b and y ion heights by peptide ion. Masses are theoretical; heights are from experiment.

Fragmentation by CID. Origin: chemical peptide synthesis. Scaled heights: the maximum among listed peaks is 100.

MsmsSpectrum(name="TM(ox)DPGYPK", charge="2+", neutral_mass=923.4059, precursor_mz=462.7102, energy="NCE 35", msms=[(147.113, 3, "y1"), (232.629, 7, "y4²⁺"), (244.166, 49, "y2"), (249.090, 23, "b2"), (364.117, 47, "b3"), (407.229, 3, "y3"), (412.186, 10, "y7²⁺"), (518.192, 2, "b5"), (561.303, 90, "y5"), (676.330, 100, "y6"), (681.255, 60, "b6"), (778.308, 4, "b7"), (823.365, 6, "y7")])

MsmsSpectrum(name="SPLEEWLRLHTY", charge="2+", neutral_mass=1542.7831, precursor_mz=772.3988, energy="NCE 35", msms=[(283.129, 6, "y2"), (298.176, 6, "b3"), (401.732, 20, "y6²⁺"), (420.188, 12, "y3"), (427.219, 12, "b4"), (506.267, 8, "b8²⁺"), (533.272, 8, "y4"), (556.261, 14, "b5"), (562.809, 6, "b9²⁺"), (623.814, 6, "y9²⁺"), (631.338, 80, "b10²⁺"), (680.356, 12, "y10²⁺"), (681.862, 100, "b11²⁺"), (689.373, 42, "y5"), (728.883, 6, "y11²⁺"), (742.341, 14, "b6"), (802.457, 24, "y6"), (855.425, 10, "b7"), (988.536, 32, "y7"), (1011.526, 40, "b8"), (1117.579, 24, "y8"), (1124.610, 60, "b9"), (1246.621, 12, "y9"), (1261.669, 16, "b10"), (1359.706, 4, "y10")])

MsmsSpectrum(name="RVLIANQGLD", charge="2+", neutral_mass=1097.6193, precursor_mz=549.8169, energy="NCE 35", msms=[(247.129, 3, "y2"), (256.177, 1, "b2"), (304.150, 3, "y3"), (369.261, 8, "b3"), (398.245, 2, "b7²⁺"), (426.756, 21, "b8²⁺"), (432.209, 6, "y4"), (482.345, 22, "b4"), (483.298, 100, "b9²⁺"), (617.289, 14, "y6"), (667.425, 7, "b6"), (730.373, 7, "y7"), (795.484, 11, "b7"), (843.457, 2, "y8"), (852.505, 25, "b8"), (965.589, 1, "b9")])

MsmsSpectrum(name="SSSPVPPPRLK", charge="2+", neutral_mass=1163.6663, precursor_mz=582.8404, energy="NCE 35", msms=[(260.197, 1, "y2"), (354.232, 34, "y6²⁺"), (359.156, 3, "b4"), (452.292, 13, "y8²⁺"), (453.246, 3, "b9²⁺"), (458.225, 14, "b5"), (495.808, 11, "y9²⁺"), (513.351, 2, "y4"), (555.277, 2, "b6"), (610.404, 7, "y5"), (707.456, 100, "y6"), (806.525, 2, "y7"), (903.577, 4, "y8"), (905.484, 2, "b9"), (1018.568, 1, "b10")])

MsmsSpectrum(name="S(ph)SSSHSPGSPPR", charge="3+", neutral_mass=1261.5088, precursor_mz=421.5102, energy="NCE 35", msms=[(175.119, 3, "y1"), (185.116, 12, "y3²⁺"), (228.632, 4, "y4²⁺"), (255.038, 11, "b2"), (257.143, 1, "y5²⁺"), (272.172, 7, "y2"), (283.584, 3, "b5²⁺"), (305.669, 100, "y6²⁺"), (327.100, 17, "b6²⁺"), (342.070, 3, "b3"), (349.185, 30, "y7²⁺"), (369.224, 59, "y3"), (375.626, 8, "b7²⁺"), (404.137, 16, "b8²⁺"), (429.102, 3, "b4"), (447.653, 10, "b9²⁺"), (456.257, 14, "y4"), (461.230, 12, "y9²⁺"), (496.179, 23, "b10²⁺"), (504.746, 63, "y10²⁺"), (513.278, 19, "y5"), (544.706, 26, "b11²⁺"), (548.263, 1, "y11²⁺"), (566.161, 8, "b5"), (610.331, 20, "y6"), (653.193, 9, "b6"), (697.363, 2, "y7"), (807.267, 2, "b8")])

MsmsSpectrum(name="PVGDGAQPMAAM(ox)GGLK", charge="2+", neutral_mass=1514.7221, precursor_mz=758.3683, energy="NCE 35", msms=[(254.150, 2, "b3"), (260.197, 1, "y2"), (369.177, 19, "b4"), (374.240, 4, "y4"), (397.699, 1, "y8²⁺"), (426.198, 3, "b5"), (446.225, 1, "y9²⁺"), (497.235, 7, "b6"), (510.254, 2, "y10²⁺"), (521.275, 5, "y5"), (545.773, 2, "y11²⁺"), (574.284, 2, "y12²⁺"), (592.312, 8, "y6"), (625.294, 32, "b7"), (631.797, 3, "y13²⁺"), (660.308, 7, "y14²⁺"), (663.349, 7, "y7"), (709.842, 4, "y15²⁺"), (722.347, 8, "b8"), (794.390, 3, "y8"), (853.387, 4, "b9"), (891.443, 100, "y9"), (924.424, 4, "b10"), (995.461, 3, "b11"), (1019.501, 13, "y10"), (1090.538, 4, "y11"), (1142.497, 3, "b12"), (1147.560, 13, "y12"), (1256.540, 3, "b14"), (1262.587, 3, "y13"), (1319.608, 9, "y14"), (1369.624, 4, "b15")])

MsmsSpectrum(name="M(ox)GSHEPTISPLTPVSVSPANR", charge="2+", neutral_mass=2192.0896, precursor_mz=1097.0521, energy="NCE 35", msms=[(429.155, 6, "b4"), (457.252, 9, "y4"), (527.237, 4, "b10²⁺"), (544.284, 16, "y5"), (558.198, 40, "b5"), (583.779, 1, "b11²⁺"), (619.349, 1, "y12²⁺"), (643.352, 5, "y6"), (730.384, 18, "y7"), (732.364, 2, "b14²⁺"), (756.298, 5, "b7"), (769.930, 2, "y15²⁺"), (818.457, 2, "y16²⁺"), (825.414, 3, "b16²⁺"), (829.453, 4, "y8"), (868.930, 2, "b17²⁺"), (869.382, 27, "b8"), (882.978, 4, "y17²⁺"), (917.456, 2, "b18²⁺"), (926.505, 64, "y9"), (951.508, 19, "y18²⁺"), (952.975, 4, "b19²⁺"), (956.414, 21, "b9"), (995.024, 6, "y19²⁺"), (1009.996, 3, "b20²⁺"), (1023.534, 4, "y20²⁺"), (1027.553, 16, "y10"), (1053.467, 9, "b10"), (1140.637, 3, "y11"), (1166.551, 7, "b11"), (1237.690, 65, "y12"), (1267.599, 16, "b12"), (1324.722, 76, "y13"), (1364.651, 3, "b13"), (1437.806, 8, "y14"), (1463.720, 11, "b14"), (1538.854, 3, "y15"), (1550.752, 7, "b15"), (1635.906, 100, "y16"), (1649.820, 10, "b16"), (1736.852, 4, "b17"), (1764.949, 11, "y17")])